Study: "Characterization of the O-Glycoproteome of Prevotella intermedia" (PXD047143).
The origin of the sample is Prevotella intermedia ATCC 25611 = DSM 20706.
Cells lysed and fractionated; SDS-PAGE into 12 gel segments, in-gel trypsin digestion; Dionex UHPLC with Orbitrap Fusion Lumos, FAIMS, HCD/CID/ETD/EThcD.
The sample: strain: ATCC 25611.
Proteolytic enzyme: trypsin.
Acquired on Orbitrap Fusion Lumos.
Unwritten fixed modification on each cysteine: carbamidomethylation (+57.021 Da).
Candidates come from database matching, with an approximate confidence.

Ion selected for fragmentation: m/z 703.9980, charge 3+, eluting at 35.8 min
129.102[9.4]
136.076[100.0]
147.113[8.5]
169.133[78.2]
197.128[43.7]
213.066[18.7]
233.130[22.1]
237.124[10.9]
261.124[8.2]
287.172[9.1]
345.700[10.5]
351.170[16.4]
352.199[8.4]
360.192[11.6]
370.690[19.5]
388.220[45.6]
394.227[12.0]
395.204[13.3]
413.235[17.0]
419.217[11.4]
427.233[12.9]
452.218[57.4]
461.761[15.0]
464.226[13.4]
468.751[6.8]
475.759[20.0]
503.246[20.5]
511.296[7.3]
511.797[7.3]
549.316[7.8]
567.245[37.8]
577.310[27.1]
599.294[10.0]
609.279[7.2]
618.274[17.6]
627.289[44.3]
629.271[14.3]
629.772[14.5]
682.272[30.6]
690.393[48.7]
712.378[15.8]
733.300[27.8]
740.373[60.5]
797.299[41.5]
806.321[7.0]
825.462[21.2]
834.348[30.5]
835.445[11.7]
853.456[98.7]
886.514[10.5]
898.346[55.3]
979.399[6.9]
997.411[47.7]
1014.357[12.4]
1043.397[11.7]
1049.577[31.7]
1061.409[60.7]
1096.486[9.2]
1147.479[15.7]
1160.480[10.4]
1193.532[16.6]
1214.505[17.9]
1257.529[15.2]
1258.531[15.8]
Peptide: YPQTHLLPVYTDDN[Deamidated]TGM[Oxidation]K
Est. probability: 0.99
PTMs: deamidation on N14 and oxidation on M17 | Monoisotopic mass: 2108.9725 Da | Precursor error: -0.1 ppm | Explained intensity: 87% | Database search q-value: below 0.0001 | Observed mass: 2108.972 Da
Peak assignments:
  129.102 y1-H2O
  136.076 imm. Y
  147.113 y1
  169.133 PV-CO internal
  197.128 PV internal
  233.130 a2
  261.124 b2
  287.172 y3-CH4SO
  351.170 y3
  352.199 THL internal
  360.192 PVY internal
  370.690 b6^2
  388.220 y4-CH4SO
  427.233 b7^2
  452.218 y4
  464.226 PQTH internal
  475.759 b8^2
  503.246 y5-CH4SO
  567.245 y5
  577.310 PQTHL internal
  599.294 a5
  609.279 b5-H2O
  618.274 y6-CH4SO
  627.289 b5
  629.271 y11^2
  629.772 y11^2 13C
  682.272 y6
  690.393 PQTHLL internal
  712.378 a6
  733.300 y7-CH4SO
  740.373 b6
  797.299 y7
  825.462 a7
  834.348 y8-CH4SO
  835.445 b7-H2O
  853.456 b7
  898.346 y8
  997.411 y9-CH4SO
  1043.397 y9-H2O
  1049.577 b9
  1061.409 y9
  1096.486 y10-CH4SO
  1160.480 y10
  1193.532 y11-CH4SO
  1257.529 y11
  1258.531 y11 13C